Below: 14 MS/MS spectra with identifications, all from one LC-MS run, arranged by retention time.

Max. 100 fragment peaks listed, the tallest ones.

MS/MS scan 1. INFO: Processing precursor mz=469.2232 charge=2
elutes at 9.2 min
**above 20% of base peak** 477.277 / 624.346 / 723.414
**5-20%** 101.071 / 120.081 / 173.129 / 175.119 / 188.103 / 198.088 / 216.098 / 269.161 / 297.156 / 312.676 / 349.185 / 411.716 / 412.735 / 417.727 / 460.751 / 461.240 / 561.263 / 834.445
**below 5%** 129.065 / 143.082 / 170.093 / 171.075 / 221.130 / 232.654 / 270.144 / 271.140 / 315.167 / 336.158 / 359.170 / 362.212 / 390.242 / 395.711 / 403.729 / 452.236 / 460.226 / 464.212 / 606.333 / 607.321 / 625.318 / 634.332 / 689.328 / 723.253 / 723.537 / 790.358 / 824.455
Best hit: FTQPDSSR
Certainty: 90%
Peak assignments:
175.119  y1 +R
349.185  y3 +SS
464.212  y4 +D
561.263  y5 +P
689.328  y6 +Q
790.358  y7 +T
336.158  y6-H2O 2+
359.170  b3-H2O
221.130  a2
460.226  p-H2O 2+
101.071  immonium Q
120.081  immonium F
Likely co-fragmented peptide: NTVFSSKR, charge 2, m/z 469.76; its peaks: b2 216.098, b3 315.167, y4 477.277, y5 624.346, y6 723.414

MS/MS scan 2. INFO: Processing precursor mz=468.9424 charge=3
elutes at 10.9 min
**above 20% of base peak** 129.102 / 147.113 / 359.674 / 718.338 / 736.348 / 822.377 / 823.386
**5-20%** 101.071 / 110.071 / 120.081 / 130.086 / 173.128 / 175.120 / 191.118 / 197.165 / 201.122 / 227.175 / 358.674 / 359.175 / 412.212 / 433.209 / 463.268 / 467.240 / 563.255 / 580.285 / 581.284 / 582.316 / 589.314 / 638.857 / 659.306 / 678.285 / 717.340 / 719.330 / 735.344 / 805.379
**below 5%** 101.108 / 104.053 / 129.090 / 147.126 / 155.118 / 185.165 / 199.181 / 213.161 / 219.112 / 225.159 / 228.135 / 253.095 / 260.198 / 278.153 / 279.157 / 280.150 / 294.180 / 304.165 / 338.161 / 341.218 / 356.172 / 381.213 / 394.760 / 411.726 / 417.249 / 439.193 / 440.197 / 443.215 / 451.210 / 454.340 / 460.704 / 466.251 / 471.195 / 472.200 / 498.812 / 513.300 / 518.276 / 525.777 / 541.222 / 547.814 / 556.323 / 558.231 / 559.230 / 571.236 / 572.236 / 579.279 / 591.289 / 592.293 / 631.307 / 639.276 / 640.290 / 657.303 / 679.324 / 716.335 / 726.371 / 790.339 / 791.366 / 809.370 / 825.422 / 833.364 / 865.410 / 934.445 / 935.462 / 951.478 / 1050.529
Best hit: KLLVQPHAHSFK
Certainty: 99%
Peak assignments:
147.113  y1 +K
294.180  y2 +F
381.213  y3 +S
518.276  y4 +H
589.314  y5 +A
726.371  y6 +H
412.212  y7 2+ +P
951.478  y8 +Q
1050.529  y9 +V
525.777  y9 2+
582.316  y10 2+ +L
638.857  y11 2+ +L
454.340  b4
556.323  b10 2+
129.102  y1-H2O
130.086  y1-NH3
934.445  y8-NH3
467.240  y8-H2O 2+
225.159  b2-NH3
547.814  b10-NH3 2+
101.108  a1
463.268  p-NH3 3+
101.071  immonium Q
110.071  immonium H
120.081  immonium F
Likely co-fragmented peptide: AFHDSVMK, charge 2, m/z 467.73; its peaks: b2 219.112, y2 278.153, b3 356.172, b4 471.195, b5 558.231, y5 579.279, b6 657.303, y6 716.335

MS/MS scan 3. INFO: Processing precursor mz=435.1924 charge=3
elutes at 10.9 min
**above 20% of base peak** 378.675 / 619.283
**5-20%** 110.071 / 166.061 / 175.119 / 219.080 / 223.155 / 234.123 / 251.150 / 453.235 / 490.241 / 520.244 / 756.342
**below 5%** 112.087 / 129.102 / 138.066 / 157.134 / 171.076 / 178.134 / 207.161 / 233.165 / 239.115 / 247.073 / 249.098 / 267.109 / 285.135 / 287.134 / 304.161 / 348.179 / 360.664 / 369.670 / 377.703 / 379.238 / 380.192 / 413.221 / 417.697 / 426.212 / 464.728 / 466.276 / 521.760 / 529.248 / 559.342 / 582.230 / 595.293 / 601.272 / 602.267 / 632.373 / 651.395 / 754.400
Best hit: DMECACGKYKR
Certainty: 90%
Peak assignments:
175.119  y1 +R
466.276  y3 +YK
651.395  y5 +GK
754.400  y6 +C
377.703  y6 2+
413.221  y7 2+ +A
464.728  y8 2+ +C
529.248  y9 2+ +E
247.073  b2 +DM
520.244  y9-H2O 2+
219.080  a2
112.087  immonium R-NH3

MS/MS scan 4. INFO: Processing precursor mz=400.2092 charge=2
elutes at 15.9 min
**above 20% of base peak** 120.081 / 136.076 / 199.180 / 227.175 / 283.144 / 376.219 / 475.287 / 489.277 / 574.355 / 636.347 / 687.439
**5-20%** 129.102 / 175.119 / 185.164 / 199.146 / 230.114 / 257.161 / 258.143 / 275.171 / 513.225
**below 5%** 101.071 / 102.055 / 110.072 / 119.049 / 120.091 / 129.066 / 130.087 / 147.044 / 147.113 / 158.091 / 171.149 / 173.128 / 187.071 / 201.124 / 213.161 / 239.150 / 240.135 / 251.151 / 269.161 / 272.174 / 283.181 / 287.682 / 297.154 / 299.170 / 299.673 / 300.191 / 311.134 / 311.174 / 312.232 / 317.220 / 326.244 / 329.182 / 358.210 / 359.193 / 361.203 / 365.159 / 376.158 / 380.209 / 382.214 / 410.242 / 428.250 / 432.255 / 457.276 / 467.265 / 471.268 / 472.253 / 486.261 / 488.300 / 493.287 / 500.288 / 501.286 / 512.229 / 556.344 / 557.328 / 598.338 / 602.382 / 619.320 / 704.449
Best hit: YFGGTVR
Certainty: 95%
Peak assignments:
175.119  y1 +R
432.255  y4 +GTV
489.277  y5 +G
636.347  y6 +F
311.134  b2 +YF
158.091  y1-NH3
257.161  y2-NH3
358.210  y3-NH3
471.268  y5-H2O
472.253  y5-NH3
619.320  y6-NH3
283.144  a2
240.135  GTV-H2O internal
258.143  GTV internal
120.081  immonium F
136.076  immonium Y
Likely co-fragmented peptide: LLVVTQK, charge 2, m/z 400.77; its peaks: y1 147.113, b2 227.175, y2 275.171, b3 326.244, y3 376.219, y4 475.287, y5 574.355, y6 687.439

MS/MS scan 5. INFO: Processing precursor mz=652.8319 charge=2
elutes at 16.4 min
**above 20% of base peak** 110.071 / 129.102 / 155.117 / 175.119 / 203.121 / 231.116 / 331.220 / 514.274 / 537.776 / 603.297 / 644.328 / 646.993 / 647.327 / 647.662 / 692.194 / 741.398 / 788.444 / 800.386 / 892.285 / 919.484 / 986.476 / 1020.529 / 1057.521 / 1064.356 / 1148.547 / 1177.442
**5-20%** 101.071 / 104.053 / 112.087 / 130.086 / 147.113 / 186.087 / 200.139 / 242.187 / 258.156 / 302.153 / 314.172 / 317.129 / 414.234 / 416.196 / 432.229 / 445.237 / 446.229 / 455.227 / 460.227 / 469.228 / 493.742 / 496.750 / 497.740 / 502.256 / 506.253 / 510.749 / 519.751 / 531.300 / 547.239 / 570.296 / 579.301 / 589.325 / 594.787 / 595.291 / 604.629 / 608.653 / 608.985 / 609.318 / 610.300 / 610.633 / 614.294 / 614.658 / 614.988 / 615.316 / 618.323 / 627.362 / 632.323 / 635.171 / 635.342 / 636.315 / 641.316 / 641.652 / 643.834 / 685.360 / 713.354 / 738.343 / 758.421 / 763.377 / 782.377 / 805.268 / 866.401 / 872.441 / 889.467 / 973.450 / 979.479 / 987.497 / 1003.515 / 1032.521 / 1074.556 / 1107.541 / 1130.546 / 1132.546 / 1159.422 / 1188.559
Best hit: VMANMNIAERR
Certainty: 99%
Peak assignments:
175.119  y1 +R
331.220  y2 +R
531.300  y4 +AE
758.421  y6 +NI
889.467  y7 +M
445.237  y7 2+
1003.515  y8 +N
502.256  y8 2+
1074.556  y9 +A
537.776  y9 2+
603.297  y10 2+ +M
231.116  b2 +VM
302.153  b3 +A
416.196  b4 +N
547.239  b5 +M
1130.546  b10
514.274  y4-NH3
627.362  y5-NH3
741.398  y6-NH3
872.441  y7-NH3
986.476  y8-NH3
493.742  y8-NH3 2+
1057.521  y9-NH3
1188.559  y10-NH3
594.787  y10-NH3 2+
203.121  a2
314.172  IAE internal
317.129  MAN internal
104.053  immonium M
112.087  immonium R-NH3
595.291  y10-NH3 2+ 13C

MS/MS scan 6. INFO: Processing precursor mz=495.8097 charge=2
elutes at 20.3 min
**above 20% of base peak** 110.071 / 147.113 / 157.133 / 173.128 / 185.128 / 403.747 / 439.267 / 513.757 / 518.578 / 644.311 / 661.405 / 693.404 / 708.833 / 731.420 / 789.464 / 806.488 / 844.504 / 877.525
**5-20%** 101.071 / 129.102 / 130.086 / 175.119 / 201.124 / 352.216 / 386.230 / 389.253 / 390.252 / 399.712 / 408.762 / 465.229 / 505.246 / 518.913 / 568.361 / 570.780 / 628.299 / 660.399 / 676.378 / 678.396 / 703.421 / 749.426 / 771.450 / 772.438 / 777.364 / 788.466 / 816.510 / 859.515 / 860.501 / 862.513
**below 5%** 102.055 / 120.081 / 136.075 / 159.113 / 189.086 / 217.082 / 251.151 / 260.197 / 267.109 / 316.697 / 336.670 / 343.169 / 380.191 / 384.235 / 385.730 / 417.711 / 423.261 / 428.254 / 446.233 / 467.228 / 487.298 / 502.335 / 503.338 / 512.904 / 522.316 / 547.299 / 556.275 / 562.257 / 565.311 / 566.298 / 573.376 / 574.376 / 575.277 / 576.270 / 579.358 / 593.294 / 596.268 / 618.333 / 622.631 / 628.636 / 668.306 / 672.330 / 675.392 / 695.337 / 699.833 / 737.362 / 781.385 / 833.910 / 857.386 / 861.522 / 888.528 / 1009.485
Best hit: IAINRYLK
Certainty: 99%
Peak assignments:
147.113  y1 +K
260.197  y2 +L
423.261  y3 +Y
579.358  y4 +R
693.404  y5 +N
806.488  y6 +I
403.747  y6 2+
877.525  y7 +A
439.267  y7 2+
185.128  b2 +IA
568.361  b5 +INR
731.420  b6 +Y
844.504  b7 +L
129.102  y1-H2O
130.086  y1-NH3
676.378  y5-NH3
789.464  y6-NH3
860.501  y7-NH3
157.133  a2
703.421  a6
816.510  a7
487.298  p-NH3 2+
384.235  INR internal
547.299  INRY internal
136.075  immonium Y
Likely co-fragmented peptide: TVQSALTIR, charge 2, m/z 494.79; its peaks: y1 175.119, b2 201.124, y3 389.253, y4 502.335, y5 573.376, y7 788.466

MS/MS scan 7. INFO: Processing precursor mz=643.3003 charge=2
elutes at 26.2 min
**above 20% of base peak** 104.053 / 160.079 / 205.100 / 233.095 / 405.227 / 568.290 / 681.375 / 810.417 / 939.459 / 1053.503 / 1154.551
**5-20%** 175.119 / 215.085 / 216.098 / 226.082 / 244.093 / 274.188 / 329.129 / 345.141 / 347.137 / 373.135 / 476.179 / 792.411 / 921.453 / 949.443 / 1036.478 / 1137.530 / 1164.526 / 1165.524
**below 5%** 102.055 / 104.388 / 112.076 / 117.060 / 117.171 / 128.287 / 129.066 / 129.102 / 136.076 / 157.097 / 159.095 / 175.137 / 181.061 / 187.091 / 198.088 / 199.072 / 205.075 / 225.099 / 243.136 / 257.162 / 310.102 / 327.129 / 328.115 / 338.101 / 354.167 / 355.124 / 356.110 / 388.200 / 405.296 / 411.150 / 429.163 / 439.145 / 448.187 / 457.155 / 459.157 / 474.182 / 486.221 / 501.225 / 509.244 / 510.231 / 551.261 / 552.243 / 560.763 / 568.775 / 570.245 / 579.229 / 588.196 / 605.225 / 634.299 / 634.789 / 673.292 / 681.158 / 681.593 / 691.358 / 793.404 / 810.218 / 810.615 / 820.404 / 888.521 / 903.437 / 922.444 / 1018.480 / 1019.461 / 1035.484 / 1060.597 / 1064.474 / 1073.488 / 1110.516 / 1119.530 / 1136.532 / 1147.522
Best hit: MTNEELYMVR
Certainty: 99%
Peak assignments:
175.119  y1 +R
274.188  y2 +V
405.227  y3 +M
568.290  y4 +Y
681.375  y5 +L
810.417  y6 +E
939.459  y7 +E
1053.503  y8 +N
1154.551  y9 +T
233.095  b2 +MT
347.137  b3 +N
476.179  b4 +E
605.225  b5 +E
257.162  y2-NH3
388.200  y3-NH3
551.261  y4-NH3
792.411  y6-H2O
921.453  y7-H2O
1035.484  y8-H2O
1036.478  y8-NH3
1136.532  y9-H2O
1137.530  y9-NH3
568.775  y9-H2O 2+
215.085  b2-H2O
329.129  b3-H2O
459.157  b4-NH3
588.196  b5-NH3
205.100  a2
448.187  a4
634.299  p-H2O 2+
634.789  p-NH3 2+
198.088  TN-H2O internal
216.098  TN internal
226.082  NE-H2O internal
243.136  EL internal
244.093  NE internal
327.129  TNE-H2O internal
345.141  TNE internal
355.124  NEE-H2O internal
373.135  NEE internal
474.182  TNEE internal
486.221  NEEL internal
102.055  immonium E
104.053  immonium M
136.076  immonium Y

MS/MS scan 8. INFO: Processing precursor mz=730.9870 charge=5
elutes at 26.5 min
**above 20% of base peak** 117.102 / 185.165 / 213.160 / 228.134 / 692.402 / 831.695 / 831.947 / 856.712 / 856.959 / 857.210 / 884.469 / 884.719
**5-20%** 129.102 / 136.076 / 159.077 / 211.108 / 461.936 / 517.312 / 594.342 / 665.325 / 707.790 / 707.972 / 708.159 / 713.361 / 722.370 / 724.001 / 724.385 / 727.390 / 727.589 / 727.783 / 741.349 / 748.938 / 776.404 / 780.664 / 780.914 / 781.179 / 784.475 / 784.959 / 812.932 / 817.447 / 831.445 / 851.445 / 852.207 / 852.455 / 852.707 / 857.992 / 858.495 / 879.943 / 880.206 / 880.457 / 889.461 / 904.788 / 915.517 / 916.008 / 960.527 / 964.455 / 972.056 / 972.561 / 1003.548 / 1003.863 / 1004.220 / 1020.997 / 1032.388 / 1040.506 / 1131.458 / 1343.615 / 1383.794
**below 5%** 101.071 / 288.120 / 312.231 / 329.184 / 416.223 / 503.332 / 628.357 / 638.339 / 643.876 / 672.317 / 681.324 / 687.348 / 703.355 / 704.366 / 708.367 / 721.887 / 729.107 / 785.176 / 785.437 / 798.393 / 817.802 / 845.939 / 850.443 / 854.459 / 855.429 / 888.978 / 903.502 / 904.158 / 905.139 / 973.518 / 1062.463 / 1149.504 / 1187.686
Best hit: VQTGEQEGDEKHELKLDFALPVTTEQKRPSLK
Certainty: 90%
Peak assignments:
1187.686  y10
594.342  y10 2+
643.876  y11 2+ +V
1383.794  y12 +P
692.402  y12 2+
461.936  y12 3+
748.938  y13 2+ +L
784.475  y14 2+ +A
857.992  y15 2+ +F
915.517  y16 2+ +D
972.056  y17 2+ +L
960.527  y25 3+
1003.548  y26 3+ +E
228.134  b2 +VQ
329.184  b3 +T
889.461  b24 3+
129.102  y1-H2O
211.108  b2-NH3
727.390  p-H2O 5+
727.589  p-NH3 5+
288.120  TGE internal
101.071  immonium Q
727.783  p-NH3 5+ 13C
858.495  y15 2+ 13C
972.561  y17 2+ 13C

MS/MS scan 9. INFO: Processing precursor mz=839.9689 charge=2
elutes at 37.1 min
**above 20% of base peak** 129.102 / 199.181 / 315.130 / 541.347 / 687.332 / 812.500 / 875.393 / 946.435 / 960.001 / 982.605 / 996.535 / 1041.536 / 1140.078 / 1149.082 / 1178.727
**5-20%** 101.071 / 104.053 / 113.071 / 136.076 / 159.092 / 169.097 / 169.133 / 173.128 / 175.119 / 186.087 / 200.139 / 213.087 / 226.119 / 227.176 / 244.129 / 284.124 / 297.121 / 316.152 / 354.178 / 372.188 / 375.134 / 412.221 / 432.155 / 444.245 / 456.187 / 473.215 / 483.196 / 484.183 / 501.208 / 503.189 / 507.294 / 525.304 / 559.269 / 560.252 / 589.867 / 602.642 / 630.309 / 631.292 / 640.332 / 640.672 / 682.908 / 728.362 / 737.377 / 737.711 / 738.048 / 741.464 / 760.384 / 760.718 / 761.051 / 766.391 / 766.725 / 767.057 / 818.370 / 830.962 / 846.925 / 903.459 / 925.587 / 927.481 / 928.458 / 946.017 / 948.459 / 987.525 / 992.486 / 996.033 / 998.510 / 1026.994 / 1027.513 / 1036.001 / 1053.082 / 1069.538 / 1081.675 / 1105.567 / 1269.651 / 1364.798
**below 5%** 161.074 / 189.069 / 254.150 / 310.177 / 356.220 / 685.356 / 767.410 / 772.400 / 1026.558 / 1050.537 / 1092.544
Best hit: QGEWPVGIATVPAVVR
Certainty: 99%
Peak assignments:
175.119  y1 +R
541.347  y5
741.464  y7 +TV
812.500  y8 +A
925.587  y9 +I
982.605  y10 +G
1081.675  y11 +V
1178.727  y12 +P
589.867  y12 2+
1364.798  y13 +W
682.908  y13 2+
186.087  b2 +QG
315.130  b3 +E
501.208  b4 +W
297.121  b3-H2O
483.196  b4-H2O
484.183  b4-NH3
101.071  a1
473.215  a4
830.962  p-H2O 2+
254.150  PVG internal
159.092  immonium W
Likely co-fragmented peptide: LLEEAQKDVWHRWNLYQSIAGMGADKPAE, charge 4, m/z 839.67; its peaks: b2 227.176, y3 316.152, b3 356.220, y4 444.245, y5 559.269, y6 630.309, y7 687.332, y8 818.370, y9 875.393, b8 927.481, y10 946.435

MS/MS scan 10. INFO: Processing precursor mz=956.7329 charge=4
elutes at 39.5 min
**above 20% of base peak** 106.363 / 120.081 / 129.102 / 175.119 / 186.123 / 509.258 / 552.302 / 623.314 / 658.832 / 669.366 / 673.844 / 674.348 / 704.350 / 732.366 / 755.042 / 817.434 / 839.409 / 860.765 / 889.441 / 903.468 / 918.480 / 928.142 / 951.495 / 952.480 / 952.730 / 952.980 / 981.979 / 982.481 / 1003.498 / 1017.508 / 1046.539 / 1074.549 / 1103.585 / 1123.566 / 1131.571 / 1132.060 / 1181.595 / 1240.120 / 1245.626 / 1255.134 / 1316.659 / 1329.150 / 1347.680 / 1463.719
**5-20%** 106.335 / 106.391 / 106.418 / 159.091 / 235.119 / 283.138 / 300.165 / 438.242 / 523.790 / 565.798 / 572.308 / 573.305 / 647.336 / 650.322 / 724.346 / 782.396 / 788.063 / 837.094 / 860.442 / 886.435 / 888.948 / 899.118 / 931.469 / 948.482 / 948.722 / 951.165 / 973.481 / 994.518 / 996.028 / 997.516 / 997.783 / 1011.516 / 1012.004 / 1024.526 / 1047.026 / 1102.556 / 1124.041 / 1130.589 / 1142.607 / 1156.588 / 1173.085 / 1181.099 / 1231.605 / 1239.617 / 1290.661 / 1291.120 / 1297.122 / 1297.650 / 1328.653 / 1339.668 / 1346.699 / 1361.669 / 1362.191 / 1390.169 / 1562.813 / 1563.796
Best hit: LGQRVDSFNIDAFVNGKWVCIDNEGKTIGNQVMR
Certainty: 99%
Peak assignments:
175.119  y1 +R
647.336  y5
704.350  y6 +G
817.434  y7 +I
918.480  y8 +T
523.790  y9 2+ +K
1103.585  y10 +G
552.302  y10 2+
1346.699  y12 +NE
673.844  y12 2+
839.409  y15 2+ +CID
888.948  y16 2+ +V
981.979  y17 2+ +W
1074.549  y19 2+ +GK
1131.571  y20 2+ +N
1181.099  y21 2+ +V
860.442  y23 3+ +AF
1347.680  y24 2+ +D
669.366  b6
903.468  b8 +SF
1017.508  b9 +N
509.258  b9 2+
1130.589  b10 +I
565.798  b10 2+
1245.626  b11 +D
623.314  b11 2+
1316.659  b12 +A
658.832  b12 2+
1463.719  b13 +F
732.366  b13 2+
1562.813  b14 +V
931.469  b17 2+ +NGK
1024.526  b18 2+ +W
1239.617  b22 2+
1328.653  y12-H2O
973.481  y17-NH3 2+
438.242  b4-NH3
886.435  b8-NH3
650.322  b12-NH3 2+
1173.085  b21-H2O 2+
952.480  p-NH3 4+
186.123  GK internal
300.165  NGK internal
120.081  immonium F
159.091  immonium W
674.348  y12 2+ 13C
952.730  p-NH3 4+ 13C
952.980  p-NH3 4+ 13C2
982.481  y17 2+ 13C
1181.595  y21 2+ 13C

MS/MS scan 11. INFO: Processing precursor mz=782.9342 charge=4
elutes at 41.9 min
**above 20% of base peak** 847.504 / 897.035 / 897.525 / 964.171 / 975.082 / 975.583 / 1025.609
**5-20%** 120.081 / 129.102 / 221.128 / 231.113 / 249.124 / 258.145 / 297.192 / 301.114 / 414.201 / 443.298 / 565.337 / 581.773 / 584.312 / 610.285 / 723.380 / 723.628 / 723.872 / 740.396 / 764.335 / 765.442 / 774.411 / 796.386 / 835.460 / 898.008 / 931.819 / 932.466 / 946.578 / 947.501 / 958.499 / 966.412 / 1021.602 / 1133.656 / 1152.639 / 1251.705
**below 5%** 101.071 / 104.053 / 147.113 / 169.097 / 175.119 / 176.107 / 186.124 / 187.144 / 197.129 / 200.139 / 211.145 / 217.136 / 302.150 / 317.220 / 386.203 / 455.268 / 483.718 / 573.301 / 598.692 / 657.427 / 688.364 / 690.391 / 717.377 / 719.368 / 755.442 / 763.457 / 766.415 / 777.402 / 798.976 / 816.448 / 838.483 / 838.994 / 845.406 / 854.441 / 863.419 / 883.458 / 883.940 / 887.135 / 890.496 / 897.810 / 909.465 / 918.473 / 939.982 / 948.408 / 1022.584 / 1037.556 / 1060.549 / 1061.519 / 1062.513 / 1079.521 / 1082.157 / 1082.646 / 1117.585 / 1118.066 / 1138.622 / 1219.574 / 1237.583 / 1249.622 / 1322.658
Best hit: FTATDLDVCITGVVPANVLREGTVTLPAKK
Certainty: 90%
Peak assignments:
147.113  y1 +K
443.298  y4 +PAK
657.427  y6 +TL
763.457  y14 2+
798.976  y15 2+ +A
847.504  y16 2+ +P
565.337  y16 3+
897.035  y17 2+ +V
946.578  y18 2+ +V
975.082  y19 2+ +G
1025.609  y20 2+ +T
1082.157  y21 2+ +I
1133.656  y22 2+ +C
249.124  b2 +FT
764.335  b7
863.419  b8 +V
966.412  b9 +C
1079.521  b10 +I
1237.583  b12 +TG
129.102  y1-H2O
838.994  y16-NH3 2+
231.113  b2-H2O
302.150  b3-H2O
845.406  b8-H2O
948.408  b9-H2O
1219.574  b12-H2O
221.128  a2
169.097  PA internal
197.129  VP internal
200.139  AK internal
211.145  LP internal
258.145  TGV internal
297.192  PAK internal
120.081  immonium F
975.583  y19 2+ 13C

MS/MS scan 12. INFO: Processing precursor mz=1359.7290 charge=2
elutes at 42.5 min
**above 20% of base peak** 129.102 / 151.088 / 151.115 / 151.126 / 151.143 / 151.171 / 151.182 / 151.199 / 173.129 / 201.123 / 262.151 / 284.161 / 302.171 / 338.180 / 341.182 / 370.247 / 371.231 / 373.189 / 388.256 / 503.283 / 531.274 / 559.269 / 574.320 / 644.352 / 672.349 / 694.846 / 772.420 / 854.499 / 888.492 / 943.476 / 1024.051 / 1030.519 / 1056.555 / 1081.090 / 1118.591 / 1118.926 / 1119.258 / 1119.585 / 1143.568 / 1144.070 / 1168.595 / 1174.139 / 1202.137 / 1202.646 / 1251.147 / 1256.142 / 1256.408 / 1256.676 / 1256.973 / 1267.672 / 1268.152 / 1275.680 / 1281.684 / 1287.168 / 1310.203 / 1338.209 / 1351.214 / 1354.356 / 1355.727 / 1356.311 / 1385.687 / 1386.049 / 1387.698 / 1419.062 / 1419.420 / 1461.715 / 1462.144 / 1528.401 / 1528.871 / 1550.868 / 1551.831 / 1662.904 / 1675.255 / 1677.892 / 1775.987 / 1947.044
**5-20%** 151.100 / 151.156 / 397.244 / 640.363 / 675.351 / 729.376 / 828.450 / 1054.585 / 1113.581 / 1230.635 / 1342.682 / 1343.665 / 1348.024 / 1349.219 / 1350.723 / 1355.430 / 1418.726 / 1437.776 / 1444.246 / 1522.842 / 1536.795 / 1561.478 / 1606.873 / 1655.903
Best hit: ALMGWLGVDLGPARLPQGNPTADQLK
Certainty: 99%
Peak assignments:
388.256  y3 +QLK
503.283  y4 +D
574.320  y5 +A
772.420  y7 +PT
1168.595  y11
1662.904  y16
1024.051  y20 2+
1202.137  y23 2+ +GWL
1267.672  y24 2+ +M
373.189  b4
559.269  b5 +W
672.349  b6 +L
729.376  b7 +G
828.450  b8 +V
943.476  b9 +D
1056.555  b10 +L
1113.581  b11 +G
1281.684  b13 +PA
1437.776  b14 +R
1550.868  b15 +L
1775.987  b17 +PQ
888.492  b17 2+
1947.044  b19 +GN
129.102  y1-H2O
370.247  y3-H2O
371.231  y3-NH3
531.274  a5
1350.723  p-H2O 2+
1351.214  p-NH3 2+
1202.646  y23 2+ 13C

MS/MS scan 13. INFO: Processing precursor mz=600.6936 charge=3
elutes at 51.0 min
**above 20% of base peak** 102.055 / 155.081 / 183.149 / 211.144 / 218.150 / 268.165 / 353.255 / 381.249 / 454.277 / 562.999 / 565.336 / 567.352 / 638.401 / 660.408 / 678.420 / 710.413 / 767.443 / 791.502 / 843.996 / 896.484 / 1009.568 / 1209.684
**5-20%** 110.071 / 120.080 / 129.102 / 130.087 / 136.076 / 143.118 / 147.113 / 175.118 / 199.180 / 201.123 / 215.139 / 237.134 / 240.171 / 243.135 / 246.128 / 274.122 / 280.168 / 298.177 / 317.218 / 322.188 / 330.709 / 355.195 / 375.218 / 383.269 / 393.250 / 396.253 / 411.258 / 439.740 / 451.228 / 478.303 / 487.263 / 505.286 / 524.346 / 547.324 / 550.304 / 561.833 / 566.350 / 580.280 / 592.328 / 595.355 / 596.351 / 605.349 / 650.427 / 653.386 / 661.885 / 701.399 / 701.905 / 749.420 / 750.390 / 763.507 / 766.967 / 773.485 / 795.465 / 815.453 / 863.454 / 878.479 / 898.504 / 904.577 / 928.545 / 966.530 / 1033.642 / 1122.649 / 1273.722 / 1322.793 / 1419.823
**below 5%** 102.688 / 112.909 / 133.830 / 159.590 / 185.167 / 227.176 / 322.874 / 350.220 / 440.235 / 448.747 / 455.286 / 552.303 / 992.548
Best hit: LPGIPLSILEEAIHVAK
Certainty: 99%
Peak assignments:
147.113  y1 +K
218.150  y2 +A
317.218  y3 +V
454.277  y4 +H
567.352  y5 +I
638.401  y6 +A
767.443  y7 +E
896.484  y8 +E
448.747  y8 2+
1009.568  y9 +L
505.286  y9 2+
1122.649  y10 +I
561.833  y10 2+
1209.684  y11 +S
605.349  y11 2+
661.885  y12 2+ +L
1419.823  y13 +P
710.413  y13 2+
766.967  y14 2+ +I
795.465  y15 2+ +G
843.996  y16 2+ +P
562.999  y16 3+
211.144  b2 +LP
268.165  b3 +G
381.249  b4 +I
478.303  b5 +P
678.420  b7 +LS
791.502  b8 +I
904.577  b9 +L
1033.642  b10 +E
129.102  y1-H2O
130.087  y1-NH3
201.123  y2-NH3
749.420  y7-H2O
375.218  y7-H2O 2+
878.479  y8-H2O
439.740  y8-H2O 2+
440.235  y8-NH3 2+
992.548  y9-NH3
701.399  y13-H2O 2+
701.905  y13-NH3 2+
660.408  b7-H2O
773.485  b8-H2O
183.149  a2
240.171  a3
353.255  a4
650.427  a7
763.507  a8
155.081  PG internal
199.180  IL-CO internal
215.139  LE-CO internal
227.176  IL internal
237.134  HV internal
243.135  LE internal
280.168  PLS-H2O internal
298.177  PLS internal
322.188  AIH internal
350.220  IHV internal
411.258  IPLS internal
451.228  EAIH internal
524.346  PLSIL internal
565.336  PGIPLS internal
653.386  PLSILE internal
102.055  immonium E
110.071  immonium H

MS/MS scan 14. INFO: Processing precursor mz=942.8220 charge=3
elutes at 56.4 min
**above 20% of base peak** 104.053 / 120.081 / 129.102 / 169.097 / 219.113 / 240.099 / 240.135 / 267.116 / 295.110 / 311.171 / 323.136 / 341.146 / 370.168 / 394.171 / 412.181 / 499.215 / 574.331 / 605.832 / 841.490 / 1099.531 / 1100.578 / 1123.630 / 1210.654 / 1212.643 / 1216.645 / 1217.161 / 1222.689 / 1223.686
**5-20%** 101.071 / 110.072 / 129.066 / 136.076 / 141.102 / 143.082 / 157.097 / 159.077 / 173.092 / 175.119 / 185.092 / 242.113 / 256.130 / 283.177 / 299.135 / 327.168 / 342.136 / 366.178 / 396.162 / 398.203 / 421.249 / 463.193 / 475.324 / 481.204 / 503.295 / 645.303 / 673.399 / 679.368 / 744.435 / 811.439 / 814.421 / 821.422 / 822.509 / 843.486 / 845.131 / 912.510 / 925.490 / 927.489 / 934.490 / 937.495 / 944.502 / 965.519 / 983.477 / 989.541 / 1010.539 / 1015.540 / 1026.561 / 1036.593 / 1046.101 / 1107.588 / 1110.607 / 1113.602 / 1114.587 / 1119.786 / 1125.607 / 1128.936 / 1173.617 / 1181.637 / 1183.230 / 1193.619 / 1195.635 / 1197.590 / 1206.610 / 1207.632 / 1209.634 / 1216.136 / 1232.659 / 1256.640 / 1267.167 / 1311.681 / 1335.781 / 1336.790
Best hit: YMTPEDIGEQVDLIVSDVSFISLKK
Certainty: 90%
Peak assignments:
475.324  y4
822.509  y7 +SFI
1036.593  y9 +DV
1123.630  y10 +S
1222.689  y11 +V
1335.781  y12 +I
1216.136  y22 2+
295.110  b2 +YM
396.162  b3 +T
129.102  y1-H2O
1207.632  y22-NH3 2+
267.116  a2
101.071  immonium Q
104.053  immonium M
120.081  immonium F
136.076  immonium Y
1223.686  y11 13C
1336.790  y12 13C

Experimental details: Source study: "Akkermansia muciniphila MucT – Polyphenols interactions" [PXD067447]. The biological source of the sample is Akkermansia muciniphila ATCC BAA-835. Recorded for this sample: strain: MucT (ATCC BAA-835); material: cells; medium: basal medium; treatment: vehicle control; time: 21 h. The protease used was trypsin. Measured on Orbitrap Exploris 480 (HCD).